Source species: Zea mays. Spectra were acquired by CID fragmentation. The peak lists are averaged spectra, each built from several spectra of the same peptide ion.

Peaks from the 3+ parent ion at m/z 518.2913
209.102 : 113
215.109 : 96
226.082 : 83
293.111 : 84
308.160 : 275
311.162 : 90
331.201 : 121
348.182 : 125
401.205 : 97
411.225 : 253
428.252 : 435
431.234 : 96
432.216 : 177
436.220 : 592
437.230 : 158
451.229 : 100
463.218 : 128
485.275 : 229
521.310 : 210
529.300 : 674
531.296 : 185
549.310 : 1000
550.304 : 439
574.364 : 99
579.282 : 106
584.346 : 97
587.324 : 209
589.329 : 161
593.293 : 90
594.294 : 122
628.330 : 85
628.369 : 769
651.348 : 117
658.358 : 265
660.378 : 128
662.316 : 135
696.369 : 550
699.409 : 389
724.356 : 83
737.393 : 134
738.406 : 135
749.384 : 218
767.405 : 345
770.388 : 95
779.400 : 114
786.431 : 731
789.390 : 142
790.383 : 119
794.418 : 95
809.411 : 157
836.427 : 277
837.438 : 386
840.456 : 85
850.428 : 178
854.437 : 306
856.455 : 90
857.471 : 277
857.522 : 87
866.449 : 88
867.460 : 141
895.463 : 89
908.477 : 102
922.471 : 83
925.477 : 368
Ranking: {"HAVQIFASAVTPVGR": "near certain, 99%"}
PTMs: none
Formula: C70H113N21O19
Backbone bonds with an ion: 11 of 14
Order not shown by the fragments: H1-A2, V13-R15
Identified fragments: b2 at 209.102 | y2-NH3 at 215.109 | b3 at 308.160 | y3 at 331.201 | y4-NH3 at 411.225 | y4 at 428.252 | b4 at 436.220 | b4 13C at 437.230 | a5 at 521.310 | y5 at 529.300 | b5-H2O at 531.296 | b5 at 549.310 | y11-H2O^2+ at 550.304 | y6 at 628.369 | b6 at 696.369 | y7 at 699.409 | b7-H2O at 749.384 | b7 at 767.405 | y8 at 786.431 | b8-H2O at 836.427 | y9-NH3 at 840.456 | b8 at 854.437 | y9 at 857.471 | b9 at 925.477